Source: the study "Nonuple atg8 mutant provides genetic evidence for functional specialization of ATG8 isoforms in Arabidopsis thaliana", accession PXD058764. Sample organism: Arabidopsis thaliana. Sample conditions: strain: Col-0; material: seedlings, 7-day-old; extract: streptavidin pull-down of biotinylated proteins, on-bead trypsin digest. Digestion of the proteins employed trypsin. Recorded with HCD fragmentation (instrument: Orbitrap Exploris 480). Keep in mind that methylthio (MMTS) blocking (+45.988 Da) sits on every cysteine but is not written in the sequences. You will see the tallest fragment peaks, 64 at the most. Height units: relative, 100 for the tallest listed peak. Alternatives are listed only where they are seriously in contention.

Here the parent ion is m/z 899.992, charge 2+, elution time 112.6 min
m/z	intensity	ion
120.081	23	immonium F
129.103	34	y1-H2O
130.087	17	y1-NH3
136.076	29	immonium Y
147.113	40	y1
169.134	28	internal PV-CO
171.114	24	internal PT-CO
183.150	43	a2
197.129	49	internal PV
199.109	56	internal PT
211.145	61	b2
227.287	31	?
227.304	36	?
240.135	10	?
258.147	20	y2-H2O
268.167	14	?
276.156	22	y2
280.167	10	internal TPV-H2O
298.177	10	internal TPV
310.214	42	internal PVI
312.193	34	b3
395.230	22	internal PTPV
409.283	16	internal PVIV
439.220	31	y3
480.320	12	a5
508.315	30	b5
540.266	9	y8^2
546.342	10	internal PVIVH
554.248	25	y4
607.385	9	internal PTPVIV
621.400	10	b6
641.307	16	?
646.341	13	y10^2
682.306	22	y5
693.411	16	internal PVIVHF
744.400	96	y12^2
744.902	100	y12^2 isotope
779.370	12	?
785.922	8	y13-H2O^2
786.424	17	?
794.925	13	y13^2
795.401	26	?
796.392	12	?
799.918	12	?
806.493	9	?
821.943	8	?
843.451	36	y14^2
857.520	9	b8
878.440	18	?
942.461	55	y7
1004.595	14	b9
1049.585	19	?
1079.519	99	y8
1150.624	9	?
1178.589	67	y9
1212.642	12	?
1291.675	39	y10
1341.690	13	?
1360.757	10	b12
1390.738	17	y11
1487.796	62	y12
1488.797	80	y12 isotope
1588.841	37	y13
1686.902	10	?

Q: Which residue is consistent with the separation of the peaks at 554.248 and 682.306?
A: The observed gap, 128.058, agrees with the residue mass of glutamine (Q), 128.059.

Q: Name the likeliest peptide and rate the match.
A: IPTPVIVHFIQDYEK
Confidence: confident

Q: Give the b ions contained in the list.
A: b2, b3, b5, b6, b8, b9 and b12.